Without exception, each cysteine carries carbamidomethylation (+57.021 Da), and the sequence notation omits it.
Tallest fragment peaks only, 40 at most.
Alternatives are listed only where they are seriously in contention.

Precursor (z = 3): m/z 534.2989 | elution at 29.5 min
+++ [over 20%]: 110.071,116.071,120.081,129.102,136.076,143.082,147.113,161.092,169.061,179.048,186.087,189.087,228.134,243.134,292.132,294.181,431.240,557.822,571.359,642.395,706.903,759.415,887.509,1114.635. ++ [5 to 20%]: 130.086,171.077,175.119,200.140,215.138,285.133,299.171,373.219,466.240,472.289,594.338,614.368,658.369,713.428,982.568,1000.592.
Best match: STGQINLKTNIHFK
ID confidence: almost certain
Monoisotopic mass: 1599.8733 Da
Share of listed intensity explained: 65%
Bond coverage: 10 of 13
Ion assignments:
y1+	147.113
y2+	294.181
y3+	431.240
y5+	658.369
y6+	759.415
y7+	887.509
y8+	1000.592
y9+	1114.635
y9++	557.822
y10++	614.368
y12++	706.903
b2+	189.087
y1-H2O+	129.102
y1-NH3+	130.086
b2-H2O+	171.077
a2+	161.092
int. GQ	186.087
int. IN-CO	200.140
int. IN	228.134
int. HF	285.133
int. GQI	299.171
int. TNIH	466.240
imm H	110.071
imm F	120.081

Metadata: Sample details: run type: standard. The method of fragmentation was HCD. The sample consists of synthetic peptides.